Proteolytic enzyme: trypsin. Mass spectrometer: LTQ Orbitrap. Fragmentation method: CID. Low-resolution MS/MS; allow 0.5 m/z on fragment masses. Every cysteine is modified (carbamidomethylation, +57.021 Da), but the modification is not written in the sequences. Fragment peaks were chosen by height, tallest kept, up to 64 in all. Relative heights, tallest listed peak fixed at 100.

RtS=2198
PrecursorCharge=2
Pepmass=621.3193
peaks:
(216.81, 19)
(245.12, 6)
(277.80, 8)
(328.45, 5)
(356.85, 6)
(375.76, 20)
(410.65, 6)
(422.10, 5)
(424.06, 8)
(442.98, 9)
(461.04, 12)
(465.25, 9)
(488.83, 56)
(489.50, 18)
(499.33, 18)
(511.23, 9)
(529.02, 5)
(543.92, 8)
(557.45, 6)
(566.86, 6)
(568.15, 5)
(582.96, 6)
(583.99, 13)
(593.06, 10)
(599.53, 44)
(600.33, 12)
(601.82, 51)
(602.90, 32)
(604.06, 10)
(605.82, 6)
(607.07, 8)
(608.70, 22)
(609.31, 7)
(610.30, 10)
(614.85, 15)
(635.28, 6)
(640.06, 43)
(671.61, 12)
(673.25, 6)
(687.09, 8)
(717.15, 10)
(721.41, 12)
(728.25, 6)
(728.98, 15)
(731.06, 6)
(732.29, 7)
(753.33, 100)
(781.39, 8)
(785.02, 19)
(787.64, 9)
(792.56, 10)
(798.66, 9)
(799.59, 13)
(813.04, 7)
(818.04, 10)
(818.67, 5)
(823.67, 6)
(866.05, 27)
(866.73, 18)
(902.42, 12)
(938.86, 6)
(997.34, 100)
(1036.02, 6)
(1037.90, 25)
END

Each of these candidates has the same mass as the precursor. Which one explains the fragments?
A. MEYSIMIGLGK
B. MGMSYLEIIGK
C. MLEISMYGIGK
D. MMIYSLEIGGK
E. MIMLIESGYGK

The answer is E. Matched b and y ions per candidate: 4 for A, 0 for B, 3 for C, 2 for D and 12 for E.

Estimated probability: 99%
Identified fragments:
216.81 → a2
245.12 → b2
375.76 → b3
424.06 → y4
461.04 → a4
488.83 → b4
499.33 → y9^2+
511.23 → y5
640.06 → y6
731.06 → b6
753.33 → y7
866.05 → y8
997.34 → y9